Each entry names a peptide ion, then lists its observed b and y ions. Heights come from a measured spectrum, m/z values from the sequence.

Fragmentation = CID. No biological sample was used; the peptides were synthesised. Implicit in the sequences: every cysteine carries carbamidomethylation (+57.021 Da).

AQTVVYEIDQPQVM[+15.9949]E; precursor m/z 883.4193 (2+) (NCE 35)
<peaks>
pico m/z 619.276, int. 100 y5
pico m/z 1147.563, int. 77 b10
pico m/z 862.361, int. 36 y7
pico m/z 975.445, int. 28 y8
pico m/z 791.393, int. 20 b7
pico m/z 1104.488, int. 19 y9
pico m/z 1267.551, int. 17 y10
pico m/z 904.477, int. 16 b8
pico m/z 1019.504, int. 14 b9
pico m/z 747.334, int. 11 y6
pico m/z 1471.743, int. 11 b13
pico m/z 662.351, int. 9 b6
pico m/z 1366.620, int. 8 y11
pico m/z 295.096, int. 4 y2
pico m/z 394.164, int. 4 y3
pico m/z 499.287, int. 4 b5
pico m/z 1372.674, int. 3 b12
pico m/z 400.219, int. 1 b4
</peaks>

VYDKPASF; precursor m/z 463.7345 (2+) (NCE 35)
<peaks>
pico m/z 664.330, int. 100 y6
pico m/z 263.139, int. 28 b2
pico m/z 827.393, int. 12 y7
pico m/z 761.383, int. 8 b7
pico m/z 549.303, int. 7 y5
pico m/z 166.086, int. 6 y1
pico m/z 378.166, int. 5 b3
pico m/z 421.208, int. 4 y4
pico m/z 674.351, int. 4 b6
pico m/z 253.118, int. 3 y2
pico m/z 381.195, int. 3 b7 2+
pico m/z 414.200, int. 3 y7 2+
</peaks>

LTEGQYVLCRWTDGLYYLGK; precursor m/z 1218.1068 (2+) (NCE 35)
<peaks>
pico m/z 1622.763, int. 100 b13
pico m/z 813.451, int. 68 y7
pico m/z 1046.520, int. 31 y17 2+
pico m/z 1792.869, int. 19 b15
pico m/z 643.345, int. 14 y5
pico m/z 1955.932, int. 13 b16
pico m/z 480.282, int. 11 y4
pico m/z 1644.820, int. 11 y13
pico m/z 1029.525, int. 10 y9
pico m/z 1507.736, int. 10 b12
pico m/z 1111.041, int. 8 y18 2+
pico m/z 1531.736, int. 8 y12
pico m/z 928.477, int. 7 y8
pico m/z 1406.688, int. 7 b11
pico m/z 1116.543, int. 6 b18 2+
pico m/z 953.980, int. 5 y15 2+
pico m/z 1743.889, int. 5 y14
pico m/z 872.448, int. 4 y14 2+
pico m/z 978.470, int. 4 b16 2+
pico m/z 1060.001, int. 4 b17 2+
pico m/z 1679.785, int. 4 b14
pico m/z 610.808, int. 3 b10 2+
pico m/z 840.396, int. 3 b14 2+
pico m/z 904.477, int. 3 b8
pico m/z 1145.054, int. 3 b19 2+
pico m/z 1161.565, int. 3 y19 2+
pico m/z 1371.706, int. 3 y11
pico m/z 529.262, int. 2 b5
pico m/z 692.325, int. 2 b6
pico m/z 756.429, int. 2 y6
pico m/z 766.372, int. 2 y12 2+
pico m/z 791.393, int. 2 b7
pico m/z 896.938, int. 2 b15 2+
pico m/z 1018.009, int. 2 y16 2+
pico m/z 1064.508, int. 2 b9
pico m/z 1220.609, int. 2 b10
pico m/z 1906.952, int. 2 y15
pico m/z 811.885, int. 1 b13 2+
pico m/z 822.914, int. 1 y13 2+
</peaks>

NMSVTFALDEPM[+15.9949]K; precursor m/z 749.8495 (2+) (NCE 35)
<peaks>
pico m/z 1067.508, int. 100 y9
pico m/z 635.271, int. 61 y5
pico m/z 819.392, int. 55 y7
pico m/z 1253.608, int. 53 y11
pico m/z 391.201, int. 47 y3
pico m/z 966.460, int. 43 y8
pico m/z 520.244, int. 42 y4
pico m/z 1108.498, int. 40 b10
pico m/z 979.455, int. 33 b9
pico m/z 1166.576, int. 27 y10
pico m/z 864.428, int. 19 b8
pico m/z 246.091, int. 13 b2
pico m/z 533.239, int. 11 b5
pico m/z 680.307, int. 11 b6
pico m/z 1352.586, int. 10 b12
pico m/z 692.828, int. 8 y12 2+
pico m/z 333.123, int. 7 b3
pico m/z 432.191, int. 5 b4
pico m/z 627.308, int. 5 y11 2+
pico m/z 534.258, int. 4 y9 2+
pico m/z 583.792, int. 4 y10 2+
pico m/z 294.148, int. 2 y2
</peaks>

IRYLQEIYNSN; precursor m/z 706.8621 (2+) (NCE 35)
<peaks>
pico m/z 916.525, int. 100 b7
pico m/z 640.835, int. 81 b10 2+
pico m/z 1079.588, int. 50 b8
pico m/z 674.398, int. 33 b5
pico m/z 497.199, int. 30 y4
pico m/z 597.319, int. 22 b9 2+
pico m/z 803.441, int. 21 b6
pico m/z 546.340, int. 17 b4
pico m/z 1193.631, int. 16 b9
pico m/z 610.283, int. 14 y5
pico m/z 334.136, int. 8 y3
pico m/z 739.326, int. 8 y6
pico m/z 867.384, int. 8 y7
pico m/z 540.298, int. 6 b8 2+
pico m/z 650.320, int. 6 y10 2+
pico m/z 1143.532, int. 5 y9
pico m/z 270.192, int. 4 b2
pico m/z 220.093, int. 3 y2
pico m/z 980.468, int. 3 y8
pico m/z 1280.663, int. 3 b10
pico m/z 433.256, int. 2 b3
pico m/z 402.224, int. 1 b6 2+
pico m/z 458.766, int. 1 b7 2+
pico m/z 1299.633, int. 1 y10
</peaks>

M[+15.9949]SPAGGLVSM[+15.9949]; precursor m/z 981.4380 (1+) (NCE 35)
<peaks>
pico m/z 747.371, int. 100 y8
pico m/z 729.360, int. 67 b8
pico m/z 816.392, int. 39 b9
pico m/z 579.281, int. 16 y6
pico m/z 630.292, int. 14 b7
pico m/z 465.238, int. 5 y4
pico m/z 522.259, int. 4 y5
pico m/z 352.154, int. 2 y3
pico m/z 517.208, int. 2 b6
pico m/z 834.403, int. 2 y9
pico m/z 650.318, int. 1 y7
</peaks>

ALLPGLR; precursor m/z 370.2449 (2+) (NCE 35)
<peaks>
pico m/z 442.277, int. 100 y4
pico m/z 298.213, int. 60 b3
pico m/z 555.361, int. 46 y5
pico m/z 278.184, int. 30 y5 2+
pico m/z 185.128, int. 28 b2
pico m/z 221.642, int. 2 y4 2+
pico m/z 345.224, int. 1 y3
</peaks>

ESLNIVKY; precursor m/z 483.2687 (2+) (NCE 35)
<peaks>
pico m/z 182.081, int. 100 y1
pico m/z 310.176, int. 94 y2
pico m/z 409.245, int. 76 y3
pico m/z 784.456, int. 60 b7
pico m/z 392.732, int. 28 b7 2+
pico m/z 656.361, int. 27 b6
pico m/z 522.329, int. 19 y4
pico m/z 636.372, int. 13 y5
pico m/z 557.293, int. 12 b5
pico m/z 375.231, int. 10 y6 2+
pico m/z 217.082, int. 9 b2
pico m/z 749.456, int. 9 y6
pico m/z 261.668, int. 3 y4 2+
pico m/z 330.166, int. 2 b3
pico m/z 418.747, int. 2 y7 2+
pico m/z 444.209, int. 2 b4
</peaks>